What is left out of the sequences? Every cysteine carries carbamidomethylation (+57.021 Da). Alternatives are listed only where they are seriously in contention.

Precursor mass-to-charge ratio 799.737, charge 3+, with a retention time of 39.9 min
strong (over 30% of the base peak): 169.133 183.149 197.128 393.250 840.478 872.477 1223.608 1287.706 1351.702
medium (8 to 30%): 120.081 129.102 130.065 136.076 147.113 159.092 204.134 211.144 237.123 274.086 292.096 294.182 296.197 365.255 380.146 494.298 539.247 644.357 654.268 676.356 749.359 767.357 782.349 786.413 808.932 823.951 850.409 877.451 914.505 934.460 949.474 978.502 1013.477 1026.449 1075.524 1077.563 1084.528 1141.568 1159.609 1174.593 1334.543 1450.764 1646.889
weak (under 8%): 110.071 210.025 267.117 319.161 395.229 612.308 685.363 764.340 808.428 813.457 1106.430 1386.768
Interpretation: unknown

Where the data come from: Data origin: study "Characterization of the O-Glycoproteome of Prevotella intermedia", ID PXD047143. The sample was taken from Prevotella intermedia ATCC 25611 = DSM 20706. Recorded for this sample: strain: ATCC 25611. Cleavage enzyme: trypsin. Spectra were acquired on Orbitrap Fusion Lumos.